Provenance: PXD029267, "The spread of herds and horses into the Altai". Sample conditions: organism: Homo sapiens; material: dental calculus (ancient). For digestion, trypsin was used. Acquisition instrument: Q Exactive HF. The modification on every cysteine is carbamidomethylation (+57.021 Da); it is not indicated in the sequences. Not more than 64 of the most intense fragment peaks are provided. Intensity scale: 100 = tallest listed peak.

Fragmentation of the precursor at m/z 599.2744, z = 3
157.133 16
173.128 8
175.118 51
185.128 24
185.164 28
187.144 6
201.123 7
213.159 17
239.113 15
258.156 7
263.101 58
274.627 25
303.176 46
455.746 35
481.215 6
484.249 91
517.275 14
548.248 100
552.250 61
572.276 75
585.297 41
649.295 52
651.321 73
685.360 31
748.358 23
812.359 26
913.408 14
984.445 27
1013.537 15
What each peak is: y4 548.248, y4-CH4SO 484.249, b6 651.321, b5 552.250, int FD 263.101, y5 649.295, y1 175.118, y5-CH4SO 585.297, b9 984.445, y6 812.359, y4++ 274.627, y6-CH4SO 748.358, b2 239.113, b8 913.408, y2-CH4SO 258.156, b4 481.215
Call: THNQAVFDAYTPEM[Oxidation]R
Certainty: 0.99
Modifications: oxidation on M14 | Calculated monoisotopic mass: 1794.7995 Da | Precursor mass error: +1.0 ppm | Intensity explained: 68% | Neutral mass: 1794.801 Da